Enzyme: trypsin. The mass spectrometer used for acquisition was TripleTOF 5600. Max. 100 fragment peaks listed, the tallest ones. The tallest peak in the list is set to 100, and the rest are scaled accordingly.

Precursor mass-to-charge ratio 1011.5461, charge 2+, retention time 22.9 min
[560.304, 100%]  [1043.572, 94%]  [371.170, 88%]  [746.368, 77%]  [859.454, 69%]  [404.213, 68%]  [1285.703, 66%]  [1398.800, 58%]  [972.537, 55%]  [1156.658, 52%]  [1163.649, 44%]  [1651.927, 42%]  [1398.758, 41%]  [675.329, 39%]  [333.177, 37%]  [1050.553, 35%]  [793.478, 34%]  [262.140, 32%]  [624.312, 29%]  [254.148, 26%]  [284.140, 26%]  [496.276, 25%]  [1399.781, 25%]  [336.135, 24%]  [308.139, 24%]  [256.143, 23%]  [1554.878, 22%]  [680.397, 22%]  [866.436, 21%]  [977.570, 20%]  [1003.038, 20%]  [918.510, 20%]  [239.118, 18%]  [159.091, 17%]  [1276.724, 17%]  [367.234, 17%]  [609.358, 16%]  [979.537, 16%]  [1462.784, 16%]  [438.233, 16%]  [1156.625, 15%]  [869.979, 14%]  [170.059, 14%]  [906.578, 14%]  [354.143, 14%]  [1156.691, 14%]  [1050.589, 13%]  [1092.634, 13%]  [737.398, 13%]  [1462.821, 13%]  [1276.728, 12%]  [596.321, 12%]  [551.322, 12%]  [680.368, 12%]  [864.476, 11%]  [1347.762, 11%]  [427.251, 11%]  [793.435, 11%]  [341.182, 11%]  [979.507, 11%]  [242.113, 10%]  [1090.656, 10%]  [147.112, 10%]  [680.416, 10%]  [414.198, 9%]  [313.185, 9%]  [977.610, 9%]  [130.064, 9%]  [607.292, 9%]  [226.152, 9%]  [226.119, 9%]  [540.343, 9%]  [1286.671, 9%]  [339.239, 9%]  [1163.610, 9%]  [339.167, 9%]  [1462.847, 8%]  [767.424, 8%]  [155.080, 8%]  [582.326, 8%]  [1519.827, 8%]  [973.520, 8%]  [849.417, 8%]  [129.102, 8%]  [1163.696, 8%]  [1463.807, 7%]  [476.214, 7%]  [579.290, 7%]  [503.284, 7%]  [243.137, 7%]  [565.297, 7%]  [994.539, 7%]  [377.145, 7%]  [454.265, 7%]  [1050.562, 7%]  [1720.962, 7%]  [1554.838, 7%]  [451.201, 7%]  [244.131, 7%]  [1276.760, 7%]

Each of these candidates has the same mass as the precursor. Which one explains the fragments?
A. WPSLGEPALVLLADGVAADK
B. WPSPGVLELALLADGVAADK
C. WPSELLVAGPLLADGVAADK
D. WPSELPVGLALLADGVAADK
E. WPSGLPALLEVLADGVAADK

WPSPGVLELALLADGVAADK, choice B.

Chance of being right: 99%
Identified fragments: y1 +K = 147.112; y2 +D = 262.140; y3 +A = 333.177; y4 +A = 404.213; y5 +V = 503.284; y6 +G = 560.304; y7 +D = 675.329; y8 +A = 746.368; y9 +L = 859.454; y10 +L = 972.537; y11 +A = 1043.572; y12 +L = 1156.658; y13 +E = 1285.703; y14 +L = 1398.800; y16 +GV = 1554.878; y17 +P = 1651.927; y18++ +S = 869.979; y19++ +P = 918.510; b2 +WP = 284.140; b3 +S = 371.170; b6 +PGV = 624.312; b7 +L = 737.398; b8 +E = 866.436; b9 +L = 979.537; b10 +A = 1050.562; b11 +L = 1163.649; b12 +L = 1276.728; b13 +A = 1347.762; b14 +D = 1462.784; b15 +G = 1519.827; y1-H2O = 129.102; y2-H2O = 244.131; y18-H2O = 1720.962; a2 = 256.143; a6 = 596.321; prec-NH3++ = 1003.038; int(PG) = 155.080; int(SPG) = 242.113; int(PGV) = 254.148; int(PSPG) = 339.167; int(SPGV) = 341.182; int(PGVL) = 367.234; int(PSPGV) = 438.233; int(PGVLE) = 496.276; int(PSPGVL) = 551.322; int(PGVLEL) = 609.358; Imm-W = 159.091